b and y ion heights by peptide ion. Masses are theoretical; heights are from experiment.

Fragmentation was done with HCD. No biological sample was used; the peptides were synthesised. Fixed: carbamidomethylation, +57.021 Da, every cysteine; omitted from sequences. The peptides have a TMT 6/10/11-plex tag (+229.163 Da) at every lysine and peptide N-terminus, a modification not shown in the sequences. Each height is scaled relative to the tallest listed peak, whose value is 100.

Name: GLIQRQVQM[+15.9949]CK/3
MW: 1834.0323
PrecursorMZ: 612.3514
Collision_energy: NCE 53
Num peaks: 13
287.192 47 b1+
376.276 38 y1+
399.263 20 b5++
400.276 100 b2+
463.293 6 b6++
512.827 3 b7++
513.360 52 b3+
536.306 14 y2+
576.856 2 b8++
641.418 22 b4+
730.389 3 b10++
797.519 6 b5+
1459.771 2 b10+

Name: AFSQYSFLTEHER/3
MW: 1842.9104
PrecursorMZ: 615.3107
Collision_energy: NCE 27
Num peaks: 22
175.119 13 y1+
221.114 4 y3++
285.635 3 y4++
304.162 7 y2+
336.159 11 y5++
392.701 16 y6++
441.220 24 y3+
466.235 16 y7++
509.751 15 y8++
535.308 18 b3+
570.263 29 y4+
591.283 5 y9++
663.366 100 b4+
671.311 97 y5+
784.395 52 y6+
826.430 25 b5+
835.407 4 b12++
913.462 25 b6+
931.463 31 y7+
1018.495 26 y8+
1060.530 15 b7+
1181.559 6 y9+

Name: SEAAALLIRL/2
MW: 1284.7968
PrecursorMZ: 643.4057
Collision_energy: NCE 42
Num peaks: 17
288.203 14 y2+
317.202 15 b1+
401.287 8 y3+
446.245 22 b2+
514.371 6 y4+
517.282 18 b3+
577.858 11 b9++
588.319 42 b4+
627.455 3 y5+
659.356 100 b5+
698.492 4 y6+
769.529 5 y7+
772.440 71 b6+
840.567 13 y8+
885.524 23 b7+
969.609 5 y9+
998.608 5 b8+

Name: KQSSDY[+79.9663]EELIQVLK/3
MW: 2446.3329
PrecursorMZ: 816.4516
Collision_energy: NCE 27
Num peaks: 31
294.218 1 b1++
358.247 4 b2++
358.747 5 y4++
376.276 39 y1+
401.763 2 b3++
415.289 1 y5++
445.279 3 b4++
489.360 60 y2+
502.792 22 b5++
587.428 3 b1+
588.428 34 y3+
624.307 3 b6++
688.829 10 b7++
715.487 3 b2+
716.487 60 y4+
753.350 37 b8++
809.892 100 b9++
829.571 24 y5+
866.434 89 b10++
866.934 57 y12++
930.463 63 b11++
930.963 35 y13++
942.655 5 y6+
979.997 40 b12++
1004.578 1 b5+
1036.540 15 b13++
1443.770 3 y9+
1505.693 1 b8+
1618.777 3 b9+
1731.861 3 b10+
1732.861 2 y12+

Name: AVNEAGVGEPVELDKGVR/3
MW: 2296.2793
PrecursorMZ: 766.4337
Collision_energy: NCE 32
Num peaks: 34
175.119 22 y1+
301.207 19 b1+
331.209 7 y3+
344.737 100 y4++
400.276 13 b2+
402.250 4 y5++
458.793 17 y6++
514.319 10 b3+
523.314 3 y7++
621.374 95 y9++
643.361 25 b4+
685.896 5 y10++
688.467 14 y4+
714.398 36 b5+
763.941 6 y12++
771.420 50 b6+
792.451 9 y13++
827.970 22 y14++
870.488 17 b7+
892.491 6 y15++
916.578 7 y6+
927.510 17 b8+
949.513 16 y16++
984.046 5 b15++
999.047 16 y17++
1012.557 5 b16++
1045.620 8 y7+
1056.552 50 b9+
1062.091 23 b17++
1144.689 6 y8+
1241.741 44 y9+
1427.806 14 y11+
1583.895 5 y13+
1609.827 19 b14+

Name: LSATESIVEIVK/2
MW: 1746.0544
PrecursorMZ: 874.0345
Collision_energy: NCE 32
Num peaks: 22
343.254 65 b1+
376.276 100 y1+
430.286 32 b2+
475.344 56 y2+
501.323 30 b3+
588.428 43 y3+
602.371 23 b4+
717.471 37 y4+
731.414 36 b5+
816.539 39 y5+
818.446 31 b6+
929.623 11 y6+
931.530 29 b7+
1016.655 21 y7+
1030.598 22 b8+
1145.698 9 y8+
1159.641 30 b9+
1246.746 12 y9+
1272.725 19 b10+
1317.783 7 y10+
1371.793 16 b11+
1404.815 23 y11+

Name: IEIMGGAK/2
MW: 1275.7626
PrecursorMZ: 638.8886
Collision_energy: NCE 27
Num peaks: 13
343.254 84 b1+
376.276 37 y1+
472.297 81 b2+
504.334 20 y3+
561.356 91 y4+
585.381 71 b3+
692.396 100 y5+
716.421 61 b4+
773.443 10 b5+
805.480 50 y6+
830.464 12 b6+
901.501 16 b7+
934.523 61 y7+

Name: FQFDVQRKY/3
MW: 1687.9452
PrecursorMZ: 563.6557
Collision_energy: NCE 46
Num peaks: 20
182.081 4 y1+
348.224 3 y3++
377.239 63 b1+
412.253 3 y4++
461.787 36 y5++
505.297 91 b2+
519.301 2 y6++
539.339 43 y2+
575.814 2 b7++
592.835 2 y7++
652.366 19 b3+
656.864 3 y8++
767.393 100 b4+
823.499 2 y4+
866.461 7 b5+
922.567 5 y5+
994.520 6 b6+
1037.594 3 y6+
1150.621 2 b7+
1184.662 3 y7+

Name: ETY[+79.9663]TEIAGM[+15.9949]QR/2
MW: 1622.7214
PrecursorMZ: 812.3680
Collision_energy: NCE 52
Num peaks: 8
175.119 100 y1+
303.178 46 y2+
359.213 92 b1+
460.260 63 b2+
703.290 26 b3+
804.338 18 b4+
933.380 38 b5+
1046.464 5 b6+

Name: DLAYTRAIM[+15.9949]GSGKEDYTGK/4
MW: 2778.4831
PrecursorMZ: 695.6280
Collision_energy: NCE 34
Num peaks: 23
345.197 100 b1+
376.276 42 y1+
433.297 59 y2+
458.281 35 b2+
475.269 34 b6++
510.787 5 b7++
529.318 68 b3+
534.345 36 y3+
567.329 6 b8++
640.847 2 b9++
649.871 3 y7++
678.382 17 y8++
692.382 53 b4+
695.035 17 b15+++
697.408 70 y4+
721.898 10 y9++
750.409 27 y10++
793.429 16 b5+
812.435 18 y5+
823.927 3 y11++
941.478 8 y6+
949.530 7 b6+
1202.615 15 b18++